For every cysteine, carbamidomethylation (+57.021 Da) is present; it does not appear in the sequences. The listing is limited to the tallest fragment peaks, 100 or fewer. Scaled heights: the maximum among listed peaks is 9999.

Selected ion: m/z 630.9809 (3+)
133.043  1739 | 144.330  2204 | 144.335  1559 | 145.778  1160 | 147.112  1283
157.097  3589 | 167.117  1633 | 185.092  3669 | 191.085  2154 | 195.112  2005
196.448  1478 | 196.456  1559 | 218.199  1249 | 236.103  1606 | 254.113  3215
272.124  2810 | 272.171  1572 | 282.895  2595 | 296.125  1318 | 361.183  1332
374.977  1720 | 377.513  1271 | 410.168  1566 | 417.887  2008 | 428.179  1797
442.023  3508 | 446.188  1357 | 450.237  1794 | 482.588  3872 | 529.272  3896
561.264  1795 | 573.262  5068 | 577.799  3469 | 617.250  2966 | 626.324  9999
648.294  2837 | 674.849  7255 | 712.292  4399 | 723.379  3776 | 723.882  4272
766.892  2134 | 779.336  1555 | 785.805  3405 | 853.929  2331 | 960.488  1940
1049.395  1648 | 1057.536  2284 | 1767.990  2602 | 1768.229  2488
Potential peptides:
1. SPSSSPPPPPPSSSSSRPR - confident, 99%
Theoretical neutral mass: 1889.9232 Da
Matched intensity: 49%
Backbone bonds with an ion: 10 of 18
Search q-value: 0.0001
Species: Sparus aurata
Labelled peaks: 157.097 (a2); 167.117 (int PP-CO); 185.092 (b2); 195.112 (int PP); 254.113 (b3-H2O); 272.124 (b3); 272.171 (y2); 428.179 (b5-H2O); 446.188 (b5); 529.272 (y10 2+); 577.799 (y11 2+); 626.324 (y12 2+); 674.849 (y13 2+); 723.379 (y14 2+); 723.882 (y14 2+ isotope); 766.892 (y15 2+); 853.929 (y17 2+); 960.488 (y9); 1057.536 (y10)

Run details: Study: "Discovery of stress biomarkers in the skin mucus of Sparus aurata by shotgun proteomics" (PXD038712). Sampled organism(s): Sparus aurata. Enzymatic digestion was performed using trypsin. The instrument was Q Exactive.